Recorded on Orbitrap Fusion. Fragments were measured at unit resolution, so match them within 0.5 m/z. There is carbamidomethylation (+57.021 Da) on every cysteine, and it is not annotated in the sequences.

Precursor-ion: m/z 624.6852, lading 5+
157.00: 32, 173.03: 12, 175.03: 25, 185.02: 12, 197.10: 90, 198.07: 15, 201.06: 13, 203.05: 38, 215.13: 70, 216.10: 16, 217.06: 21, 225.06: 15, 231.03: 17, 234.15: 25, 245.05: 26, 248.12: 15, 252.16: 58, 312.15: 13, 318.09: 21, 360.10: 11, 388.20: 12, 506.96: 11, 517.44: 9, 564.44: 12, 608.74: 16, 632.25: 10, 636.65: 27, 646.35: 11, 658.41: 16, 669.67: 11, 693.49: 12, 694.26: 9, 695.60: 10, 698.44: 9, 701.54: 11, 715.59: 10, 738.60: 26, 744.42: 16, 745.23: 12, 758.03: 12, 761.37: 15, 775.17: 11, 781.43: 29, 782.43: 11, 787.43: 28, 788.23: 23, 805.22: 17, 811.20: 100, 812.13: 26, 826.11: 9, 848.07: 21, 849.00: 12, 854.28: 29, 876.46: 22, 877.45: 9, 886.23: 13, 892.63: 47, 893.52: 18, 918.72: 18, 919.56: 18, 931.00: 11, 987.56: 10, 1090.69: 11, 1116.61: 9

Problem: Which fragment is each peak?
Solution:
| m/z | ion |
|---|---|
| 252.16 | y2 +PK(+8.01) |
| 388.20 | y3 +K(+8.01) |
| 517.44 | y4 +E |
| 646.35 | y5 +E |
| 761.37 | y6 +D |
| 876.46 | y7 +D |
| 506.96 | y8 2+ +K(+8.01) |
| 564.44 | y9 2+ +D |
| 693.49 | y11 2+ +EE |
| 758.03 | y12 2+ +E |
| 826.11 | y13 2+ +K(+8.01) |
| 701.54 | y17 3+ |
| 811.20 | y20 3+ +AEE |
| 854.28 | y21 3+ +E |
| 892.63 | y22 3+ +D |
| 931.00 | y23 3+ +D |
| 234.15 | y2-H2O |
| 225.06 | b2-H2O |
| 312.15 | b3-H2O |
| 215.13 | a2 |
| 744.42 | y6-NH3 or y18 3+ |
| 877.45 | y7 13C |

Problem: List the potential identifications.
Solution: EISDDEAEEEK(+8.01)GEK(+8.01)EEEDK(+8.01)DDEEK(+8.01)PK(+8.01), 99%

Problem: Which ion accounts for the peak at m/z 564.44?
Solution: The ion y9 2+ gives the peak at m/z 564.44; it corresponds to the last 9 residues (DKDDEEKPK), charge 2+.

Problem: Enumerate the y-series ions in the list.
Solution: y2, y3, y4, y5, y6, y7, y8, y9, y11, y12, y13, y17, y20, y21, y22 and y23.